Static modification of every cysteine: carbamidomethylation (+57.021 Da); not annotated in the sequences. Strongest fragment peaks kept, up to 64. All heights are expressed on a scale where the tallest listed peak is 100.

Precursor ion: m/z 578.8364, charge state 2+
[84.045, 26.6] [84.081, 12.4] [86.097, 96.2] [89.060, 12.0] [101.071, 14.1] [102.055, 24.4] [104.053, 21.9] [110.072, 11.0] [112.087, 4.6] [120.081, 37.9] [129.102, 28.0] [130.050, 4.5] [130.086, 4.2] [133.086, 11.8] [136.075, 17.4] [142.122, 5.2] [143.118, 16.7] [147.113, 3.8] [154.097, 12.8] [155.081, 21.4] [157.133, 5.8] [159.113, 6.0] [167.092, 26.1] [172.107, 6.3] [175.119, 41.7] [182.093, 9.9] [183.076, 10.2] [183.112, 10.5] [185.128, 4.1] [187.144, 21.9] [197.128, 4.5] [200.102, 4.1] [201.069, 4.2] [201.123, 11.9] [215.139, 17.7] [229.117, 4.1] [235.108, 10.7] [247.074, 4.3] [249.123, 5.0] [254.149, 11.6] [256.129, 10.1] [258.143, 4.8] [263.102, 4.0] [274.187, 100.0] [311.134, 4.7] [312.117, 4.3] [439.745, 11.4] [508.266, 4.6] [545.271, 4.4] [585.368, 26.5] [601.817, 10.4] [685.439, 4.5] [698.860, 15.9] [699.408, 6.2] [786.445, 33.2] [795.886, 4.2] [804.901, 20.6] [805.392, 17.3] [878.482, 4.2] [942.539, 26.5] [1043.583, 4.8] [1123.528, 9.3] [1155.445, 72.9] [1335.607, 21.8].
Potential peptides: {"LTGVSNPITVR": "confident"}
Modified residues: none
Elemental formula: C50H89N15O16
Calculated monoisotopic mass: 1155.6612 Da
Mass error: -2.5 ppm
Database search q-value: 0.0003
Protein match: Noelin-2 (OLFM2, O95897)
Residues: 198-208
Neutral mass: 1155.658 Da
Peaks accounted for: {"175.119": "y1", "274.187": "y2", "585.368": "y5", "699.408": "y6", "786.445": "y7", "942.539": "y9", "1043.583": "y10", "215.139": "b2", "197.128": "b2-18", "254.149": "b3-18", "187.144": "a2", "258.143": "internal-TGV", "86.097": "imm L/I", "112.087": "imm R-17"}

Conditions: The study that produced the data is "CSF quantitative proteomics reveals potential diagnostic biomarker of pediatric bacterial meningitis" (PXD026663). The sample was sourced from Homo sapiens. Conditions of this sample: material: cerebrospinal fluid. Cleaved with trypsin. Mass spectrometer used: Q Exactive. The peak lists were processed by MaxQuant, which moves fragments of known charge to their 1+ m/z.